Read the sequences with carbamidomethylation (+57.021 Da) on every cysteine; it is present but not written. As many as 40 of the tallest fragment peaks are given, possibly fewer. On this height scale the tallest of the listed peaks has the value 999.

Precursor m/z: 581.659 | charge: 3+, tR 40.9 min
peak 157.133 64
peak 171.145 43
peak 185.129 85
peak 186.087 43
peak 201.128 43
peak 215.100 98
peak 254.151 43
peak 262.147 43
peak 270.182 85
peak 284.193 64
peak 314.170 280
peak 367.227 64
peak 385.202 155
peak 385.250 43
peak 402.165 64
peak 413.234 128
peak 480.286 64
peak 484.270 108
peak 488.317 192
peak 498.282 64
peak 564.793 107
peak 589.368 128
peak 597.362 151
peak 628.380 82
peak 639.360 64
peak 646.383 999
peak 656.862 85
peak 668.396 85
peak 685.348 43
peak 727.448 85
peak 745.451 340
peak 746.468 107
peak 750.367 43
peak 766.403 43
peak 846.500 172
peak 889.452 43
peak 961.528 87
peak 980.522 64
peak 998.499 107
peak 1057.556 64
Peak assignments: [(646.383, "y6"), (745.451, "y7"), (314.170, "b3"), (488.317, "y4"), (846.500, "y8"), (597.362, "b6"), (413.234, "b4"), (589.368, "y5"), (484.270, "b5"), (998.499, "b10"), (564.793, "y11-H2O++"), (215.100, "b2"), (961.528, "y9"), (185.129, "internal AL"), (656.862, "y13-H2O++"), (668.396, "b7"), (727.448, "y7-H2O"), (628.380, "y6-H2O"), (157.133, "internal AL-CO"), (284.193, "internal VAL"), (980.522, "b10-H2O"), (1057.556, "y10-H2O"), (186.087, "internal AN"), (262.147, "y2")]
Possible sequences: {"VDVVALANDTVGTLLSR": "99%"}
Calculated mass: 1741.9574 Da
Matched intensity: 78%
Bonds covered: 13 of 16
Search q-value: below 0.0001

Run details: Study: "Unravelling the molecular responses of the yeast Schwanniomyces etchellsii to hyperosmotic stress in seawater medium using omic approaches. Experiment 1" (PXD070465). Cells lysed, protein cleaned on 1D SDS-PAGE gel, trypsin digestion; nanoLC C18, 45 min gradient, TripleTOF 6600plus in SWATH mode, spectral library from gel slices. Experimental condition: organism: Schwanniomyces etchellsii; strain: CECT 11406; material: yeast cells. Enzyme used for proteolysis: trypsin. Analysis was carried out on TripleTOF 6600+.